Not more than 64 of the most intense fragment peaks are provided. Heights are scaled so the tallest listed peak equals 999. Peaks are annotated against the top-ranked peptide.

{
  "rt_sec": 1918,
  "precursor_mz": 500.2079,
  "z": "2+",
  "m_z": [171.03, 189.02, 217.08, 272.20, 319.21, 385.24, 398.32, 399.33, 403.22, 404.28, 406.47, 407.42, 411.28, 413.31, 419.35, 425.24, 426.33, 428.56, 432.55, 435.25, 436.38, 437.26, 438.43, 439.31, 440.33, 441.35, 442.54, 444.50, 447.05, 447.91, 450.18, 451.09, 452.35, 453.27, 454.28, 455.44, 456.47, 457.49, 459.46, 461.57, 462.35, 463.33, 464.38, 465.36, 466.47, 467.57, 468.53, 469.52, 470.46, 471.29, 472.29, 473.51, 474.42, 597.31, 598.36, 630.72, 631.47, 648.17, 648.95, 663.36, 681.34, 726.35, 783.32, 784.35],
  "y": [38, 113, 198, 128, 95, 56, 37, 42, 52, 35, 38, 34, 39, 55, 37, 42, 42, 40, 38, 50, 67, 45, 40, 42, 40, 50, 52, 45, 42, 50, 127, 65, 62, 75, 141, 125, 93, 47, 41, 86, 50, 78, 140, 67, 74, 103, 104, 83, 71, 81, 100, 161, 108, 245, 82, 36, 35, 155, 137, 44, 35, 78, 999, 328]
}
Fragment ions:
189.02  a2
217.08  b2
319.21  y3
385.24  b4-H2O
403.22  b4
450.18  y4
597.31  y5
598.36  y5 isotope
681.34  b6
726.35  y6
783.32  y7
784.35  y7 isotope
Peptide call: SEGEFMGDK 99%
Molecular formula: C41H62N10O17S
Calculated monoisotopic mass: 998.4015 Da
Bonds covered: 5 of 8
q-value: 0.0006

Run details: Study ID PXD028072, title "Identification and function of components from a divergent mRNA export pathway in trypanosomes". This one is from Trypanosoma cruzi Dm28c. The sample: strain: Dm28c; treatment: pull-down bait TcSub2. The peptides come from proteins digested with trypsin. These spectra were measured on LTQ Orbitrap XL ETD. Fragment masses are of low resolution, good to about 0.5 m/z.